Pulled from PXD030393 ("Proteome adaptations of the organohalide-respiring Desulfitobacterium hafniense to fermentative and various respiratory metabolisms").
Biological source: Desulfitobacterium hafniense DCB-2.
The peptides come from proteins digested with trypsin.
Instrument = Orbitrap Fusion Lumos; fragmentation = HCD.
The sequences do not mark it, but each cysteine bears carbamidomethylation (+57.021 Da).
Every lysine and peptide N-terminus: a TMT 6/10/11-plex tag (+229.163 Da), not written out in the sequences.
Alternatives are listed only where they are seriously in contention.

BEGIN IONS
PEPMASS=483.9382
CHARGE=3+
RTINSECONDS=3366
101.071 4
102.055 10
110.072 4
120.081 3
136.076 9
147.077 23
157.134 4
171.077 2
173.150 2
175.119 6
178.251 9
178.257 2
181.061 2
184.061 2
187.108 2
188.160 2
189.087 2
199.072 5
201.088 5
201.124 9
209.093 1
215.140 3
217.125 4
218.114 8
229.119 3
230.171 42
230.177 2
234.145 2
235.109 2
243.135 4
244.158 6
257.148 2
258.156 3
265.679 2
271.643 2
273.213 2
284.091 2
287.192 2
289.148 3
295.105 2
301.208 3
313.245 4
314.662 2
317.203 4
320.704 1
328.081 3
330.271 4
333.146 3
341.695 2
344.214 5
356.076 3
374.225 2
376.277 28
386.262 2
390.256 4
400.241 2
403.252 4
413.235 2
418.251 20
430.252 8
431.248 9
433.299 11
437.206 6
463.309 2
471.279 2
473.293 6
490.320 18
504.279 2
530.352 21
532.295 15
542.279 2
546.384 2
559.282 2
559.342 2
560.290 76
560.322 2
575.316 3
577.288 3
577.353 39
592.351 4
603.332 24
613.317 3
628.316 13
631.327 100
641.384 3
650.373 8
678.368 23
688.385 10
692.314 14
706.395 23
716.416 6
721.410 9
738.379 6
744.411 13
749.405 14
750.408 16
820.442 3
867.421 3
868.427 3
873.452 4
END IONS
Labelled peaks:
| m/z | ion |
|---|---|
| 376.277 | y1+ |
| 490.320 | y2+ |
| 577.353 | y3+ |
| 706.395 | y4+ |
| 287.192 | b1+ |
| 344.214 | b2+ |
| 431.248 | b3+ |
| 560.290 | b4+ |
| 631.327 | b5+ |
| 744.411 | b6+ |
| 873.452 | b7+ |
| 473.293 | y2-NH3+ |
| 559.342 | y3-H2O+ |
| 560.322 | y3-NH3+ |
| 688.385 | y4-H2O+ |
| 413.235 | b3-H2O+ |
| 542.279 | b4-H2O+ |
| 613.317 | b5-H2O+ |
| 403.252 | a3+ |
| 532.295 | a4+ |
| 603.332 | a5+ |
| 716.416 | a6+ |
| 201.088 | internal-EA |
| 215.140 | internal-IE-CO |
| 243.135 | internal-IE |
| 102.055 | imm(E) |
| 230.171 | whole tag |
Assignment: GGSEAIESNK
Confidence: 99%
PTMs: only the fixed ones
Formula: C55[13C]8H106N14[15N]2O22
Calculated monoisotopic mass: 1448.7877 Da
Explained intensity: 55%
From protein: Gamma-glutamyl phosphate reductase (proA, B8FUB6)
Taxon: Desulfitobacterium hafniense
Measured neutral mass: 1448.793 Da